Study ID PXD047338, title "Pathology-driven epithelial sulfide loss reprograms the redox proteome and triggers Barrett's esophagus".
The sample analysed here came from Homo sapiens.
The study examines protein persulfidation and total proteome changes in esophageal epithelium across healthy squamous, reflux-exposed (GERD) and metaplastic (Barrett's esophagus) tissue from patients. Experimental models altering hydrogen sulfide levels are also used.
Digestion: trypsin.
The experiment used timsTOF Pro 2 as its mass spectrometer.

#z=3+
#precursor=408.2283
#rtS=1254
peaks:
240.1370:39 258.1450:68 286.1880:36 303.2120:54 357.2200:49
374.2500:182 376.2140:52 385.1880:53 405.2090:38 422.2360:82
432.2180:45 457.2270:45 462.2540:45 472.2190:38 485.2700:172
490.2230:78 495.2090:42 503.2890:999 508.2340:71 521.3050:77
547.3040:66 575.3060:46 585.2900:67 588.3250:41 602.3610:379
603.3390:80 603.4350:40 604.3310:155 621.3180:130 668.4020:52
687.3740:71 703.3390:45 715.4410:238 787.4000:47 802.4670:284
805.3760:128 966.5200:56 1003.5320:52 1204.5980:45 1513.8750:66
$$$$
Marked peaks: 303.21 y2; 374.25 y3; 503.29 y4; 602.36 y5; 715.44 y6; 802.47 y7; 258.15 b2; 508.23 b4; 621.32 b5; 286.19 y2-NH3; 357.22 y3-NH3; 485.27 y4-H2O; 240.14 b2-H2O; 490.22 b4-H2O
Interpretation: EKYSLVEAKR
How sure: 99%
Also possible: none close
Calculated mass: 1221.6717 Da; Backbone bonds with an ion: 7 of 9; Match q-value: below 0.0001; Source protein: Desmoplakin (DSP, P15924); Protein positions: 2027-2036; Protein's organism: Homo sapiens; Precursor neutral mass: 1221.663 Da